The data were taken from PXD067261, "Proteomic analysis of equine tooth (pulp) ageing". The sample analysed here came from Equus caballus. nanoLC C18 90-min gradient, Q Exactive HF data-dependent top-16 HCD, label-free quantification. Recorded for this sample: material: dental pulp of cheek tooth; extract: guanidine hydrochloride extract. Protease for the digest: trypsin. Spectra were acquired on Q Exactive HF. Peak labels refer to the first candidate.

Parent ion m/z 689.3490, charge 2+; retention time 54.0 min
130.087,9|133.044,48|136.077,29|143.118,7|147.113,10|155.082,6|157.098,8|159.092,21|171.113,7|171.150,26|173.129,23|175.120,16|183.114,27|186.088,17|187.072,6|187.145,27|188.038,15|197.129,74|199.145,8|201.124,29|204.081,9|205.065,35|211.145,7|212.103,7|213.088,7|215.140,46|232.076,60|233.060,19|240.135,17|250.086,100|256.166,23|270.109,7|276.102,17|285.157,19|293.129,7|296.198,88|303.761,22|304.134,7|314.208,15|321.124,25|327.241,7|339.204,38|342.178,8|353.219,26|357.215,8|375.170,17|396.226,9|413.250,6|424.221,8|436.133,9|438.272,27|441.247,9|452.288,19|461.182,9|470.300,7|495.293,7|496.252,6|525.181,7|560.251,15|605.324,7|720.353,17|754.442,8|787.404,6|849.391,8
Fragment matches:
m/z 250.086: y2
m/z 296.198: b3-18
m/z 197.129: b2-18
m/z 232.076: y2-18
m/z 133.044: C(cam) immonium
m/z 215.140: b2
m/z 187.145: a2
m/z 321.124: y3
m/z 256.166: internal VVG
m/z 452.288: b5-18
m/z 285.157: internal VGQ
m/z 375.170: internal VGM(+15.99)A
m/z 276.102: internal GM(+15.99)A
m/z 560.251: y6-64
m/z 314.208: b3
m/z 461.182: y5-64
m/z 436.133: internal GM(+15.99)AC(+57.02)
m/z 342.178: internal GVGQ
m/z 357.215: internal TVVG
m/z 754.442: b8
m/z 304.134: internal VGM(+15.99)
m/z 470.300: b5
m/z 525.181: y5
Match: ITVVGVGQVGM(+15.99)AC(+57.02)A, probability 0.99
Chemical formula: C57H100N16O19S2
Calculated monoisotopic mass: 1376.6792 Da
Mass error: +3.1 ppm
Share of listed intensity explained: 53%
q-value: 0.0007
Organism: Equus caballus
Neutral mass: 1376.683 Da
Termini: one end was not made by the enzyme
Residues the ladder does not order: I1-T2, V4-G5, V6-Q8, G10-M11, C13-A14